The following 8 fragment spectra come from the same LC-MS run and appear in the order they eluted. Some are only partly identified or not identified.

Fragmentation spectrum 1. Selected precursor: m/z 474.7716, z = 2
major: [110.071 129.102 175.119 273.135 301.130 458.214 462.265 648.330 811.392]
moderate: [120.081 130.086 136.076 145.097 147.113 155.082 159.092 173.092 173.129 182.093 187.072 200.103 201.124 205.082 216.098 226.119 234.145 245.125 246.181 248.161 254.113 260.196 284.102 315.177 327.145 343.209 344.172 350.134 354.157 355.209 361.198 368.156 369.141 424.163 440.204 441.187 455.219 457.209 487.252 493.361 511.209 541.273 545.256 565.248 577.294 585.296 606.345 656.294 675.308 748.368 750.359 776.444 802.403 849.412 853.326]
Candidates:
1. TAAVSTVATK | 90%
Mods: none | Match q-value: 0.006
Peaks accounted for:
  129.10 y(1)-H2O
  130.09 y(1)-NH3
  145.10 a(2)
  147.11 y(1)
  155.08 b(2)-H2O
  173.09 b(2)
  226.12 b(3)-H2O
  248.16 y(2)
  606.35 y(6)
  776.44 y(8)

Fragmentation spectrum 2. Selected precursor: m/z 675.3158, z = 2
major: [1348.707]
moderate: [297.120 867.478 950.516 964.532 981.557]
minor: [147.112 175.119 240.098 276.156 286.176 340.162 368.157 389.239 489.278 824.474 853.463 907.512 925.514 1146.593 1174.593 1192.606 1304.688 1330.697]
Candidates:
1. GQNQFVNHYDK | 60%
2. other | 40%
Peaks accounted for:
  147.11 y(1)

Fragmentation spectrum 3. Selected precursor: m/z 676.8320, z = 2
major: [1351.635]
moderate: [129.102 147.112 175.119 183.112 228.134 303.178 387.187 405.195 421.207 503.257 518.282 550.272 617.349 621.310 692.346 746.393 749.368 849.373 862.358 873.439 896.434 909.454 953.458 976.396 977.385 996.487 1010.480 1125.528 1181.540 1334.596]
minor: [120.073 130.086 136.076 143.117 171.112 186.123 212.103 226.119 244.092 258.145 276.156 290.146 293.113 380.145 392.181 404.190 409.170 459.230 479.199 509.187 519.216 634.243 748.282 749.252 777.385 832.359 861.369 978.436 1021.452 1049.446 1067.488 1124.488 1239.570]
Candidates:
1. LNESYEVIEEK | 99%
Mods: none | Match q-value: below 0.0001
Peaks accounted for:
  129.10 y(1)-H2O
  130.09 y(1)-NH3
  136.08 immonium Y
  147.11 y(1)
  228.13 b(2)
  258.15 y(2)-H2O
  276.16 y(2)
  380.15 int ESY
  387.19 y(3)-H2O
  392.18 int YEV
  405.20 y(3)
  509.19 int ESYE
  518.28 y(4)
  617.35 y(5)
  746.39 y(6)
  909.45 y(7)
  996.49 y(8)
  1125.53 y(9)
  1239.57 y(10)

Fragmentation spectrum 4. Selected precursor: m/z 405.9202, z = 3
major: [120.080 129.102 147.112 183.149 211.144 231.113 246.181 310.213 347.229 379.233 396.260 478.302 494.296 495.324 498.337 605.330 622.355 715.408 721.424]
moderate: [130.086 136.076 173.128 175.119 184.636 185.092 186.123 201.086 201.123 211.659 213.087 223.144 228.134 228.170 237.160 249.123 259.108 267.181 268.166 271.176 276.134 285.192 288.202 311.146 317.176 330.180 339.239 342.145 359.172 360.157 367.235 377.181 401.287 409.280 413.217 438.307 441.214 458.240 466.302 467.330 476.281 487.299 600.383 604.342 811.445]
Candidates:
1. GKPLVVQFTVK | 99%
Mods: none | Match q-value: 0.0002 | Protein match: Calreticulin (g.21893, A0A1B6H4I9) | Position in protein: 136-146
Peaks accounted for:
  120.08 immonium F
  129.10 y(1)-H2O
  130.09 y(1)-NH3
  147.11 y(1)
  186.12 b(2)
  228.17 y(2)-H2O
  246.18 y(2)
  310.21 int PLV
  339.24 int KPL
  347.23 y(3)
  359.17 int QFT-H2O
  377.18 int QFT
  379.23 b(4)-NH3
  396.26 b(4)
  409.28 int PLVV
  438.31 int KPLV
  467.33 a(5)
  478.30 b(5)-NH3
  494.30 y(4)
  495.32 b(5)
  604.34 y(5)-H2O
  605.33 y(5)-NH3
  622.36 y(5)
  721.42 y(6)

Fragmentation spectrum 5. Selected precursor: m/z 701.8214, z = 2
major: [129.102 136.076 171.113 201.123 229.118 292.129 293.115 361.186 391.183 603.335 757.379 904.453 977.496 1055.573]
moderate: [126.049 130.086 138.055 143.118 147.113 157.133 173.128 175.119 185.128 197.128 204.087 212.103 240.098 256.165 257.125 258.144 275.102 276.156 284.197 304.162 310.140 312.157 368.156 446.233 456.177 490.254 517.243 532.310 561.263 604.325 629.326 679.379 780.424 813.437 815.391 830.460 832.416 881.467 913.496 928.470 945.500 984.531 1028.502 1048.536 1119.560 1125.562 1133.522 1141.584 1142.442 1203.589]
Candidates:
1. EMM[Oxidation]NTTFASNIK | 85%
2. EM[Oxidation]MNTTFASNIK | 5%
Localization is not certain.
Mods: oxidation on M3 | Protein match: Probable enoyl-CoA hydratase, mitochondrial (g.32777, A0A1B6FIZ5) | Position in protein: 101-112
Peaks accounted for, assuming the first:
  129.10 y(1)-H2O
  130.09 y(1)-NH3
  147.11 y(1)
  532.31 y(5)
  679.38 y(6)
  780.42 y(7)
  881.47 y(8)
  977.50 y(9)-H2O

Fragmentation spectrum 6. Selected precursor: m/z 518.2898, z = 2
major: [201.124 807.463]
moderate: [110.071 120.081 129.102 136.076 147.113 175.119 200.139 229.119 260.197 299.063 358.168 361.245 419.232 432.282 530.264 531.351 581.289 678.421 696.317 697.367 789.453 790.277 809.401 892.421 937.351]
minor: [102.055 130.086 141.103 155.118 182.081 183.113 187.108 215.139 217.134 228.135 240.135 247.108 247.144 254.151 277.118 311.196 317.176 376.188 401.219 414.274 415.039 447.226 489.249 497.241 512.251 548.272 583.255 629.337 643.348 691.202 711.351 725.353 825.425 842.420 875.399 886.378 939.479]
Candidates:
1. DIEFVATIK | 99%
Mods: none | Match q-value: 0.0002
Peaks accounted for:
  102.06 immonium E
  120.08 immonium F
  129.10 y(1)-H2O
  130.09 y(1)-NH3
  147.11 y(1)
  201.12 a(2)
  215.14 int TI
  229.12 b(2)
  247.14 int FV
  260.20 y(2)
  277.12 int EF
  361.25 y(3)
  376.19 int EFV
  414.27 y(4)-H2O
  419.23 int FVAT
  432.28 y(4)
  447.23 int EFVA
  531.35 y(5)
  678.42 y(6)
  789.45 y(7)-H2O
  807.46 y(7)

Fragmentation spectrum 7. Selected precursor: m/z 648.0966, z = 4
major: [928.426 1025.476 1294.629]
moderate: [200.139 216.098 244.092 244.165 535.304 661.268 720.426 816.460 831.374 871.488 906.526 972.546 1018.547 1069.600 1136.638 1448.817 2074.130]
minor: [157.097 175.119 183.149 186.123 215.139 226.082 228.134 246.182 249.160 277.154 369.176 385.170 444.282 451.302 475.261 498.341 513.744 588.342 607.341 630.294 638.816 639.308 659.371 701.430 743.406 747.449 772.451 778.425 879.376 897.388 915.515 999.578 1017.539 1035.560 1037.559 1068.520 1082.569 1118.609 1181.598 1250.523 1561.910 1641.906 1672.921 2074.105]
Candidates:
1. NESGKPTADQLNVVHQVLSNTLPK | 90%
Mods: none | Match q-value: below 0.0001 | Protein match: Uncharacterized protein (g.31409, A0A1B6G2B4) | Position in protein: 173-196
Peaks accounted for:
  216.10 a(2)
  226.08 b(2)-H2O
  244.09 b(2)
  244.17 y(2)
  659.37 y(6)
  772.45 y(7)
  999.58 y(9)
  1037.56 y(19)^2
  1136.64 y(10)
  1448.82 y(13)
  1561.91 y(14)
  1672.92 y(15)-NH3
  2074.13 y(19)
Probable second peptide in the scan: NIPGVDLINVSR (2+, m/z 648.87): y(1) 175.12, b(2) 228.13, y(4) 475.26, y(5) 588.34, y(6) 701.43, y(7) 816.46, y(9) 972.55, y(10) 1069.60

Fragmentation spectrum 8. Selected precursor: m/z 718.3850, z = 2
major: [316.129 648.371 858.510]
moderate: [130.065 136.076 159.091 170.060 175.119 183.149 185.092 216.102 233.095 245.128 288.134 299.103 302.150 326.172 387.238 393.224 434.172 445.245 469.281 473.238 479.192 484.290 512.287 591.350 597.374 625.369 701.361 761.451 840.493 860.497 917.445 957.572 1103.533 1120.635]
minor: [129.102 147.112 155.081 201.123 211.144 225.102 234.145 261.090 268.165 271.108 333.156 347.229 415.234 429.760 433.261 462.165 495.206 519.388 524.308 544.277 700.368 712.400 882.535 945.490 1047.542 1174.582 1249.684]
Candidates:
1. WEYVPLGPFLSK | 99%
Mods: none | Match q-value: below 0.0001 | Protein match: Fumarylacetoacetase (g.19006, A0A1B6GHF3) | Position in protein: 240-251
Peaks accounted for:
  129.10 y(1)-H2O
  136.08 immonium Y
  147.11 y(1)
  155.08 int GP
  159.09 immonium W
  183.15 int PL-CO
  201.12 int LS
  211.14 int PL
  234.15 y(2)
  245.13 int PF
  268.17 int PLG
  288.13 a(2)
  302.15 int GPF
  316.13 b(2)
  347.23 y(3)
  415.23 int LGPF
  429.76 y(8)^2
  445.25 int PFLS
  479.19 b(3)
  512.29 int PLGPF
  591.35 y(5)
  625.37 int PLGPFL
  648.37 y(6)
  761.45 y(7)
  840.49 y(8)-H2O
  858.51 y(8)
  957.57 y(9)
  1120.64 y(10)
  1249.68 y(11)

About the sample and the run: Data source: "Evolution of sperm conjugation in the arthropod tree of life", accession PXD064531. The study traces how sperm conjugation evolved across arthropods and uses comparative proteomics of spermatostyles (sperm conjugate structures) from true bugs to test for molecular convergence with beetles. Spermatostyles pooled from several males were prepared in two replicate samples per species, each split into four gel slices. Digested with trypsin. Instrument | Orbitrap Fusion Lumos.